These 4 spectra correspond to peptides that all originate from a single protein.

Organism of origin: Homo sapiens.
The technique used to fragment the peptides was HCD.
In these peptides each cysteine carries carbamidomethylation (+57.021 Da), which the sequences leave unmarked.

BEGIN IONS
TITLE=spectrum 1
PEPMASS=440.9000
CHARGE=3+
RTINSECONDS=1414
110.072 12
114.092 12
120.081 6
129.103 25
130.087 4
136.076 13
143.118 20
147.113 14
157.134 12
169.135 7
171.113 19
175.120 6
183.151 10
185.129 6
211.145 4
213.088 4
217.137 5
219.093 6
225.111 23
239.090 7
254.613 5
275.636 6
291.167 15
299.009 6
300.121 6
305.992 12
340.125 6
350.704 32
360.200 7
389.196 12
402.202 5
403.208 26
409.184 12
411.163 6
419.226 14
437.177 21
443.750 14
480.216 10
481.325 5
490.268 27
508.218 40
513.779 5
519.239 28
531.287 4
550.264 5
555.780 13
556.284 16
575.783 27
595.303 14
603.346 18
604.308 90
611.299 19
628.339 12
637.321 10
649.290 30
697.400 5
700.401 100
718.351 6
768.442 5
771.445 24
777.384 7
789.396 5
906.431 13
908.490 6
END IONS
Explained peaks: imm(H) (110.072) | y1-H2O+ (129.103) | y1-NH3+ (130.087) | y1+ (147.113) | int LA-CO (157.134) | a2+ (183.151) | int LA (185.129) | b2+ (211.145) | b5++ (275.636) | y3+ (291.167) | int PSD (300.121) | int SDH (340.125) | y7++ (350.704) | y4-NH3+ (402.202) | y12+++ (403.208) | int SDHA (411.163) | y4+ (419.226) | int PSDH (437.177) | y5+ (490.268) | int PSDHA (508.218) | b5+ (550.264) | y11++ (555.780) | y11++ M+1 (556.284) | y12-H2O++ (595.303) | y6+ (603.346) | y12++ (604.308) | y7+ (700.401) | b7+ (718.351) | y8+ (771.445) | y9+ (908.490)
Peptide: IPSDHAPLAQGSK
Match confidence: 90%

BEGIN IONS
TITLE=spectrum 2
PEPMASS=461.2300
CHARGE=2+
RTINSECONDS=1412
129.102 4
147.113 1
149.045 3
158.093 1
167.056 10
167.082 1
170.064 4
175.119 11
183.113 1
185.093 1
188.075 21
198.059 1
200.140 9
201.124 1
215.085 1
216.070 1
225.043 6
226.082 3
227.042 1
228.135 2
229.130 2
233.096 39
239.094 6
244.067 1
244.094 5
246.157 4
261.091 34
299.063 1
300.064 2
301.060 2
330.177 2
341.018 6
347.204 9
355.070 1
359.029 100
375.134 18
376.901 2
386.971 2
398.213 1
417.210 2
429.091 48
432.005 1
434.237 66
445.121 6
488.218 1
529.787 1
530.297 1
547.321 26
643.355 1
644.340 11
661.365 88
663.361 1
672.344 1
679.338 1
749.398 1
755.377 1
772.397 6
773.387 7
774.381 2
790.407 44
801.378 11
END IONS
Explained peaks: y1-NH3+ (158.093) | y1+ (175.119) | int IS-H2O (183.113) | int NI-CO (200.140) | int IS (201.124) | int EN-H2O (226.082) | int NI (228.135) | y2-NH3+ (229.130) | a2+ (233.096) | int EN (244.094) | y2+ (246.157) | b2+ (261.091) | y3-NH3+ (330.177) | y3+ (347.204) | b3+ (375.134) | y4-NH3+ (417.210) | y4+ (434.237) | b4+ (488.218) | y5-NH3+ (530.297) | y5+ (547.321) | y6-H2O+ (643.355) | y6-NH3+ (644.340) | y6+ (661.365) | y7-H2O+ (772.397) | y7-NH3+ (773.387) | y7+ (790.407)
Peptide: MENISTAR
Match confidence: 99%

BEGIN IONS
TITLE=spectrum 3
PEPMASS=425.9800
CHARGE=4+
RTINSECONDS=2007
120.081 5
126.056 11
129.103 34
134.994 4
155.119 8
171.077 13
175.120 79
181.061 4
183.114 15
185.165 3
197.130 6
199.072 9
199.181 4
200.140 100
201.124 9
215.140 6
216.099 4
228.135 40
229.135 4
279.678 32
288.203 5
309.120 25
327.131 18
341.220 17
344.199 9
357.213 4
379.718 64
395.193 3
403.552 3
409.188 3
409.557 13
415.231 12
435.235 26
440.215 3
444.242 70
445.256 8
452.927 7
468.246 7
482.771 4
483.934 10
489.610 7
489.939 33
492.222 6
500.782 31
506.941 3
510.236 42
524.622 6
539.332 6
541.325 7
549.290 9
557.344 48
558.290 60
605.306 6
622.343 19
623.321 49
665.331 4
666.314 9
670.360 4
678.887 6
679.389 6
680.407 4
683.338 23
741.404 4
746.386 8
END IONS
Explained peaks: b2-H2O+ (199.072) | y4++ (279.678) | y2+ (288.203) | b3-H2O+ (327.131) | y5++ (344.199) | int LKD (357.213) | y6++ (379.718) | y10+++ (415.231) | y7-H2O++ (435.235) | b4-H2O+ (440.215) | y7++ (444.242) | y11+++ (452.927) | y8++ (500.782) | y13+++ (524.622) | y4-NH3+ (541.325) | y9-H2O++ (549.290) | y9++ (558.290) | y10++ (622.343) | y5-NH3+ (670.360) | y11++ (678.887) | y11++ M+1 (679.389) | b6-H2O+ (683.338) | y6-NH3+ (741.404)
Peptide: ESQLKDLEAENRRL
Match confidence: 99%

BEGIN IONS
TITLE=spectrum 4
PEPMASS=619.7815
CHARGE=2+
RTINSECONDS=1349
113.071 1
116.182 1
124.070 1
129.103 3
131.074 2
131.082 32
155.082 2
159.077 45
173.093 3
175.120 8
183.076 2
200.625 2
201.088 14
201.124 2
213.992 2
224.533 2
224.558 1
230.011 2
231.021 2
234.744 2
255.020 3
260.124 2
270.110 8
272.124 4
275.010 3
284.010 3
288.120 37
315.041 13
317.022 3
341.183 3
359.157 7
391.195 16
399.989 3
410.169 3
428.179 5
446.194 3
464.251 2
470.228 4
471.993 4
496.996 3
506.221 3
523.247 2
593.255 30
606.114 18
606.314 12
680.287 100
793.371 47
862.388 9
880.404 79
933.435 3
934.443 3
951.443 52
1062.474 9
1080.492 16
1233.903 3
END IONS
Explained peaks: a2+ (131.082) | b2+ (159.077) | int AE-CO (173.093) | y1+ (175.120) | int AE-H2O (183.076) | int AE (201.088) | int SL (201.124) | a3+ (260.124) | b3-H2O+ (270.110) | int AEA (272.124) | b3+ (288.120) | b4+ (359.157) | y3+ (391.195) | b5-H2O+ (428.179) | b5+ (446.194) | y4+ (506.221) | y5+ (593.255) | y6+ (680.287) | y7+ (793.371) | y8-H2O+ (862.388) | y8+ (880.404) | y9-H2O+ (933.435) | y9-H2O+ M+1 (934.443) | y9+ (951.443) | y10-H2O+ (1062.474) | y10+ (1080.492)
Peptide: SAEASLSSDSQ(deam)R
Match confidence: 99%

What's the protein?
RUN domain-containing protein 3A (RUNDC3A, Q59EK9).

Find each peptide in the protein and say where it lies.
MENISTAR (115-122), ESQLKDLEAENRRL (276-289), IPSDHAPLAQGSK (322-334), SAEASLSSDSQR (374-385).

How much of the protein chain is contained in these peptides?
47/446 residues (11%).